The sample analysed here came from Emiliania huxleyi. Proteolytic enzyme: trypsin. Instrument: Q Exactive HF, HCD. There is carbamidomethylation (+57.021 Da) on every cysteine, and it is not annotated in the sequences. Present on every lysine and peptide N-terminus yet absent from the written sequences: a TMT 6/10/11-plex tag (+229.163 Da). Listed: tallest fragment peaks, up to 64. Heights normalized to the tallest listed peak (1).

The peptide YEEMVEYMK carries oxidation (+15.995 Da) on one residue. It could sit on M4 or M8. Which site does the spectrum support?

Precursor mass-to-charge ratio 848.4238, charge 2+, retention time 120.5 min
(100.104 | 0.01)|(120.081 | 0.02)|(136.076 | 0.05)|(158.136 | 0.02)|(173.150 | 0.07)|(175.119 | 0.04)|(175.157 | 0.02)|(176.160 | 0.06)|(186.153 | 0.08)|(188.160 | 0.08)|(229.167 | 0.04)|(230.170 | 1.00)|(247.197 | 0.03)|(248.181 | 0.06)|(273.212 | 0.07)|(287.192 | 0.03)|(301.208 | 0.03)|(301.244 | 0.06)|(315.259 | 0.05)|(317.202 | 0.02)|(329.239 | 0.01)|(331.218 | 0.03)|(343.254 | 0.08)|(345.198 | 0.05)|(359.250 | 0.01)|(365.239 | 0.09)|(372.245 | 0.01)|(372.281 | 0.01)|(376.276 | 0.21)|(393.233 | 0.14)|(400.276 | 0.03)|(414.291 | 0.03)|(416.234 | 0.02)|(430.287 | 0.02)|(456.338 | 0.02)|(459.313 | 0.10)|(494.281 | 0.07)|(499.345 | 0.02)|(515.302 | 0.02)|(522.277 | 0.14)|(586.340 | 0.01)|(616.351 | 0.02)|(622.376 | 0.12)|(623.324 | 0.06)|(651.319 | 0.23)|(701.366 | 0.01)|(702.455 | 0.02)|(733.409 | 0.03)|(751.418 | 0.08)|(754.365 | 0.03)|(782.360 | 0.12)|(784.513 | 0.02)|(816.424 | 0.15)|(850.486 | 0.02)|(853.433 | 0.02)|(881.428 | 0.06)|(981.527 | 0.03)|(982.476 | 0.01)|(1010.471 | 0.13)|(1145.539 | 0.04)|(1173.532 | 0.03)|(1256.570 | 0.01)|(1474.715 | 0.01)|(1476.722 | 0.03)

The modification is on M8: YEEMVEYM(+15.99)K. Ion evidence (b4 at 782.360, b5 at 881.428 and b6 at 1010.471) fits M8, not M4.

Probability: 0.99
Annotated peaks: 230.170 [tag ion], 651.319 [b3], 376.276 [y1], 816.424 [parent-CH4SO²⁺], 393.233 [b1], 522.277 [b2], 1010.471 [b6], 782.360 [b4], 622.376 [y3-CH4SO], 459.313 [y2-CH4SO], 365.239 [a1], 751.418 [y4-CH4SO], 494.281 [a2], 623.324 [a3], 881.428 [b5], 136.076 [immonium Y], 1145.539 [a7], 1173.532 [b7], 754.365 [a4], 981.527 [y6-CH4SO], 850.486 [y5-CH4SO], 853.433 [a5], 359.250 [y1-NH3], 1256.570 [b8-CH4SO], 982.476 [a6]